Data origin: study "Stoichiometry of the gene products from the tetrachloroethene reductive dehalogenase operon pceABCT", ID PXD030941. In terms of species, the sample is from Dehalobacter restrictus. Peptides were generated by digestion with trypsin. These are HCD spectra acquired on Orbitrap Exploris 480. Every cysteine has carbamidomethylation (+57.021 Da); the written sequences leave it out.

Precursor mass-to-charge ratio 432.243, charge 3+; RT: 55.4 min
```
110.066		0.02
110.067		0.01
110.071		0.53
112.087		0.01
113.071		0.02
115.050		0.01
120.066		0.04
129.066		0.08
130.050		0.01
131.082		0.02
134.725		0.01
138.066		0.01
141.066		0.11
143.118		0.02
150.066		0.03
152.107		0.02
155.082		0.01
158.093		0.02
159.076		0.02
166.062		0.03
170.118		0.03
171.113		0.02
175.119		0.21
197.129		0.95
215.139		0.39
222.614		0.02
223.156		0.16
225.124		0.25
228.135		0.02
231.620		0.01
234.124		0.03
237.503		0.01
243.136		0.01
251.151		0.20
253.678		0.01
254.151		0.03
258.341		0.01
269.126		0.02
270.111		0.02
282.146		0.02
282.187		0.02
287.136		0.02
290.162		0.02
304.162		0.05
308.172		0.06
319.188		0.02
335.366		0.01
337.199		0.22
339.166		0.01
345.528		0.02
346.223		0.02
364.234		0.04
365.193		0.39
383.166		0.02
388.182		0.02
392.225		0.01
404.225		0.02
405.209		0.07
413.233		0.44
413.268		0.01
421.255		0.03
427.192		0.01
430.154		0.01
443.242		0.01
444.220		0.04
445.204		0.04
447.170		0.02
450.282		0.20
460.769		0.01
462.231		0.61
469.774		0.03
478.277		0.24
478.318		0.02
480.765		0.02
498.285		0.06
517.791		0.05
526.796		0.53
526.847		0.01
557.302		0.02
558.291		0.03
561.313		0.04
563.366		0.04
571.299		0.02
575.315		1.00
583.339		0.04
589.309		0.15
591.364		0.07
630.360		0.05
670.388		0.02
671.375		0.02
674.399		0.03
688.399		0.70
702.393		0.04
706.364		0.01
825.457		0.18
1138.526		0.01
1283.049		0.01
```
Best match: ELGGLHIIGTER
Confidence in the match: very high
Mods: none
Calculated mass: 1293.7041 Da
Share of listed intensity explained: 73%
Protein match: Protein translocase subunit SecA (secA, A0A857DLM9)
Organism: Dehalobacter restrictus
Measured neutral mass: 1293.707 Da
Order not shown by the fragments: none
Fragment annotation:
110.07: imm(H)
112.09: imm(R-NH3)
115.05: GG internal
131.08: GT-CO internal
141.07: GT-H2O internal
143.12: LG-CO internal
158.09: y1-NH3
159.08: GT internal
171.11: LG internal
175.12: y1
215.14: a2
222.61: y4-H2O²⁺
223.16: LH-CO internal
225.12: b2-H2O
228.14: LGG internal
231.62: y4²⁺
243.14: b2
251.15: LH internal
282.15: b3-H2O
287.14: y2-NH3
304.16: y2
308.17: GLH internal
339.17: b4-H2O
364.23: LHI internal
365.19: GGLH internal
388.18: y3-NH3
404.23: y7-H2O²⁺
405.21: y3
413.23: y7²⁺
421.26: GLHI internal
444.22: y4-H2O
445.20: y4-NH3
460.77: y8-H2O²⁺
462.23: y4
469.77: y8²⁺
498.29: y9²⁺
517.79: y10-H2O²⁺
526.80: y10²⁺
557.30: y5-H2O
558.29: y5-NH3
575.32: y5
583.34: y11²⁺
589.31: b6-H2O
670.39: y6-H2O
671.38: y6-NH3
688.40: y6
702.39: b7-H2O
825.46: y7